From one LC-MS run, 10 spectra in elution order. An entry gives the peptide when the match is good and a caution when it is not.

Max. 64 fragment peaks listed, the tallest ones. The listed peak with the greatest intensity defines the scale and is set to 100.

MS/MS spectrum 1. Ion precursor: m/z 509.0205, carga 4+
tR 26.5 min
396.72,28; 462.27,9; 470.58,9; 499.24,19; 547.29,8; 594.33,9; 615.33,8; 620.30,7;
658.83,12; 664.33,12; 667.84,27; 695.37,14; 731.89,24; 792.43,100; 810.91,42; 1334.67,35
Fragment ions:
y4: 594.33
y5: 695.37
y6: 792.43
y6(2+): 396.72
y12: 1334.67
y12(2+): 667.84
y13(2+): 731.89
y15(2+): 810.91
y12-H2O(2+): 658.83
Proposed peptides:
1. ALDLASKPEGTGTPTK[Carbamidomethyl]DFK: 35%

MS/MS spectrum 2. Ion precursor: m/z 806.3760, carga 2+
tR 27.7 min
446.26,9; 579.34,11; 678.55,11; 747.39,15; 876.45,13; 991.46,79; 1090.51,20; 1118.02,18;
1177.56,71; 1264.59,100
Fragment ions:
y4: 446.26
y7: 747.39
y9: 991.46
y11: 1177.56
y12: 1264.59
Proposed peptides:
1. VTM[Oxidation]SSVDEAETAVEK: 90%
PTMs: oxidation on M3
Calculated mass: 1610.7345 Da
Cleavages seen: 5 of 14
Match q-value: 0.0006

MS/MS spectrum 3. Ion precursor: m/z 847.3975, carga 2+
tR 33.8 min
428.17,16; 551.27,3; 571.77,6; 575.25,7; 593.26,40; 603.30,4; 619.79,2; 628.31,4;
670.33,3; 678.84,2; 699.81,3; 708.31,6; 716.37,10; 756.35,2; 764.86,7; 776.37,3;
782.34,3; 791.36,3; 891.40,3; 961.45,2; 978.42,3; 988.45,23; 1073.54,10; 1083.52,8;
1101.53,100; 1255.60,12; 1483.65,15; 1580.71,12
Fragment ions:
y6: 593.26
y10: 978.42
y14: 1483.65
y15: 1580.71
b6: 716.37
b10: 1101.53
b10(2+): 551.27
b12: 1255.60
b12(2+): 628.31
b13(2+): 678.84
b15(2+): 764.86
y6-H2O: 575.25
y15-NH3(2+): 782.34
b10-H2O: 1083.52
b12-NH3(2+): 619.79
b13-NH3(2+): 670.33
b15-NH3(2+): 756.35
a10: 1073.54
Proposed peptides:
1. LPDSFRPSSNPGTGDF: 90%
PTMs: none
Calculated mass: 1692.7744 Da
Cleavages seen: 7 of 15
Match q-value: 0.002

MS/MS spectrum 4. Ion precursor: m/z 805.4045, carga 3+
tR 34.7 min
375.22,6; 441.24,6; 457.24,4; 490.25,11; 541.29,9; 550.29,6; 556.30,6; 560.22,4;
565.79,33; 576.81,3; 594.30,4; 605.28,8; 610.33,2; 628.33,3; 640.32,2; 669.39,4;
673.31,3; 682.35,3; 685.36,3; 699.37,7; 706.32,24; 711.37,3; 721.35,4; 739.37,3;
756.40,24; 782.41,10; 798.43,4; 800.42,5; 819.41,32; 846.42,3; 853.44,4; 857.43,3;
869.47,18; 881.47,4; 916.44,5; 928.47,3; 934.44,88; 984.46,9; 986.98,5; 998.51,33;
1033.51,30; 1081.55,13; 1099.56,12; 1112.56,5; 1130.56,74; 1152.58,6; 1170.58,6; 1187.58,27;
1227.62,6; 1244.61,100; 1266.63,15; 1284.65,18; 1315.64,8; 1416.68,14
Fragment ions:
y3: 375.22
y4: 490.25
y5: 605.28
y6: 706.32
y7: 819.41
y8: 934.44
y9: 1033.51
y10: 1130.56
y10(2+): 565.79
y11: 1187.58
y11(2+): 594.30
y12: 1244.61
y13: 1315.64
y14: 1416.68
y18(2+): 986.98
b7: 756.40
b8: 869.47
b9: 998.51
b10: 1099.56
b10(2+): 550.29
b11: 1170.58
b12: 1227.62
b13: 1284.65
y8-H2O: 916.44
y10-H2O: 1112.56
b6-NH3: 610.33
b7-NH3: 739.37
b10-H2O: 1081.55
b11-H2O: 1152.58
b11-H2O(2+): 576.81
b13-H2O: 1266.63
b14-H2O(2+): 682.35
b17-NH3(2+): 846.42
Proposed peptides:
1. AEVAAK[Carbamidomethyl]ELETAGGPVDLTDDLDK: 65%

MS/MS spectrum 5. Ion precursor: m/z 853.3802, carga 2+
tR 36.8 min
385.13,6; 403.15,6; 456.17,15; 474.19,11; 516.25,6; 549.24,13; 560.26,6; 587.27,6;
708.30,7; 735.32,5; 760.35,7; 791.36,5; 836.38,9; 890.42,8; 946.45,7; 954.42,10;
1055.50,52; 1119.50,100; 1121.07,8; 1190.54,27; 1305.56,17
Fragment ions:
y4: 549.24
y5: 735.32
y6: 836.38
y9: 1119.50
y9(2+): 560.26
y10: 1190.54
y11: 1305.56
b6: 587.27
y9-CH4SO: 1055.50
TADD internal: 403.15
Proposed peptides:
1. ITADDAPGETWHM[Oxidation]VF: 65%
2. ITADDAPGETWH[Oxidation]MVF: 15%
3. ITADDAPGETW[Oxidation]HMVF: 5%

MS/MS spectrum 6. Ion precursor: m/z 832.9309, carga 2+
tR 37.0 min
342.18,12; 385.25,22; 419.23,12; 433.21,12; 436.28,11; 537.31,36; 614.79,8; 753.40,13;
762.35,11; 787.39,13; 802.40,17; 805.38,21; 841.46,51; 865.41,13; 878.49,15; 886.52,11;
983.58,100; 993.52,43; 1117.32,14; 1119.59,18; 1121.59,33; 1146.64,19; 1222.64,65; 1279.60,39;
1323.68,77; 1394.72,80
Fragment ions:
y4: 537.31
y7: 878.49
y8: 993.52
y9: 1121.59
y10: 1222.64
y11: 1323.68
y12: 1394.72
b4: 342.18
y3-NH3: 419.23
Proposed peptides:
1. AAQATTQDDLLTW[Trp->Kynurenin]VK: 85%
PTMs: oxidation to kynurenine on W13
Calculated mass: 1663.8417 Da
Cleavages seen: 7 of 14
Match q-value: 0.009

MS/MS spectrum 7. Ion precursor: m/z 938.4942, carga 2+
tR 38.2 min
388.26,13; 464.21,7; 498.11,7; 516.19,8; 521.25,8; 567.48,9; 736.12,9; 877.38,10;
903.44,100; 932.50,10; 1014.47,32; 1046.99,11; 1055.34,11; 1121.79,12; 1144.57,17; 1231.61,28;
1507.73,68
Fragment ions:
y4: 388.26
y9: 903.44
y11: 1144.57
y12: 1231.61
y14: 1507.73
y10-NH3: 1014.47
PSDTD internal: 516.19
Proposed peptides:
1. VIGVFESLQPSDTDLGAK: 90%
PTMs: none
Calculated mass: 1874.9626 Da
Cleavages seen: 5 of 17
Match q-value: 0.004

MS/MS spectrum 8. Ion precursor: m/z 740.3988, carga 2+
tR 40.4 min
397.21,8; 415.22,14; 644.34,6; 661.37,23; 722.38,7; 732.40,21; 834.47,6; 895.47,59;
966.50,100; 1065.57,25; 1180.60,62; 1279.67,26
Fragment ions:
y5: 661.37
y6: 732.40
y7: 895.47
y8: 966.50
y9: 1065.57
y10: 1180.60
y11: 1279.67
b4: 415.22
y5-NH3: 644.34
Proposed peptides:
1. SLVDVAYAPFIER: 99%
PTMs: none
Calculated mass: 1478.7769 Da
Cleavages seen: 7 of 12
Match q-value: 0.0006

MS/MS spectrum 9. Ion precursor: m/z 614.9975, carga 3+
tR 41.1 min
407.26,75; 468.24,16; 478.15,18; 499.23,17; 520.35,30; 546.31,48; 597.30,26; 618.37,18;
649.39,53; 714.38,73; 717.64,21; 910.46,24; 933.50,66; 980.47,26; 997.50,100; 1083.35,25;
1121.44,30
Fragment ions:
y3: 407.26
y4: 520.35
y5: 649.39
y7: 910.46
y8: 997.50
y8-CH4SO: 933.50
y8-NH3: 980.47
b7-H2O: 714.38
Proposed peptides:
1. FPSTLVSLSNM[Oxidation]EIFIK at M+1: 90%
PTMs: oxidation on M11
Calculated mass: 1840.9645 Da
Cleavages seen: 5 of 15
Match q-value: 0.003

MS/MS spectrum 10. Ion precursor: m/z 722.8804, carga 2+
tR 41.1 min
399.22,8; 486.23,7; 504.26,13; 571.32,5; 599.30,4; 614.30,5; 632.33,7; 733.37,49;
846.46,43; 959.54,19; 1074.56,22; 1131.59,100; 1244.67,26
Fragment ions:
y4: 504.26
y5: 632.33
y6: 733.37
y7: 846.46
y8: 959.54
y9: 1074.56
y10: 1131.59
y11: 1244.67
b5: 486.23
b6: 599.30
IGDL internal: 399.22
Proposed peptides:
1. AEIGDLITQLES[Formyl]K: 85%
PTMs: formylation on S12
Calculated mass: 1443.7457 Da
Cleavages seen: 8 of 12
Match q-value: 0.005

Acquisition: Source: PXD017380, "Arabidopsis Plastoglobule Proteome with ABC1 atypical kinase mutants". Sample species: Arabidopsis thaliana. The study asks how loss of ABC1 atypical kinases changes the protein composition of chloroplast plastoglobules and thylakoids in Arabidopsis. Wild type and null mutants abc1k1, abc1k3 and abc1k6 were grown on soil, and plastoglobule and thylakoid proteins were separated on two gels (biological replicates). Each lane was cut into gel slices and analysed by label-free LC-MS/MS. Recorded for this sample: strain: Col-0; time: 2.5 weeks growth; medium: soil, 16 hour photoperiod. Enzyme: trypsin. Mass spectrometer: Q Exactive.